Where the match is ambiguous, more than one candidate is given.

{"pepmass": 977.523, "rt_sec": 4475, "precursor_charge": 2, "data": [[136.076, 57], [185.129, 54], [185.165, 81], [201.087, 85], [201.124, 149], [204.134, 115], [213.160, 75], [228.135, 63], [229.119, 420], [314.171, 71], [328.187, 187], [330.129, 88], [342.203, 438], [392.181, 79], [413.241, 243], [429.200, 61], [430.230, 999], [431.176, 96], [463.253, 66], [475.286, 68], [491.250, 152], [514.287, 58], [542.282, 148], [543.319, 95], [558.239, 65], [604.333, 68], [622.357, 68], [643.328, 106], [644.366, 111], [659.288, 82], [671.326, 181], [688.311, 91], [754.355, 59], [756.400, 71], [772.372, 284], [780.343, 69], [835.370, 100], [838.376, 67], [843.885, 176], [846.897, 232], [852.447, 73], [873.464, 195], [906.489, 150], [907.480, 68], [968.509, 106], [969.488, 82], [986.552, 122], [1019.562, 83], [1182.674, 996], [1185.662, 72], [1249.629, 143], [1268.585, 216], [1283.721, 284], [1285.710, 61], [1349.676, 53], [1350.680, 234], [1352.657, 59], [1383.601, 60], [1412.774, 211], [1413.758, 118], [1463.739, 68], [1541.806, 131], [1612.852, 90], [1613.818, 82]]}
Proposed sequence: DIIAEETPVLTQTLPEGK
Est. probability: 0.99
Chemical formula: C86H144N20O31 | Monoisotopic mass: 1953.0306 Da | Share of listed intensity explained: 62% | Protein match: A-kinase anchor protein 12 (Akap12, Q5QD51) | Observed mass: 1953.031 Da | Residues whose order the peaks leave open: D1-I2, P8-V9, T11-Q12, P15-E16, G17-K18
Peak annotations: y2 = 204.134 | y4 = 430.230 | y5 = 543.319 | y6 = 644.366 | y8 = 873.464 | y9 = 986.552 | y11 = 1182.674 | y12 = 1283.721 | y13 = 1412.774 | y14 = 1541.806 | y15 = 1612.852 | b2 = 229.119 | b3 = 342.203 | b4 = 413.241 | b5 = 542.282 | b6 = 671.326 | b7 = 772.372 | a2 = 201.124 | a5 = 514.287 | a6 = 643.328 | internal-IA = 185.129 | internal-VL-CO = 185.165 | internal-AE = 201.087 | internal-VL = 213.160 | internal-IAE = 314.171 | internal-AEE = 330.129 | internal-AEET = 431.176

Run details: Taxon: Rattus norvegicus. The sample: strain: Sprague-Dawley; material: primary hippocampal neurons; extract: streptavidin pull-down of biotinylated proteins. The digesting enzyme was trypsin. Fragmentation was carried out by HCD.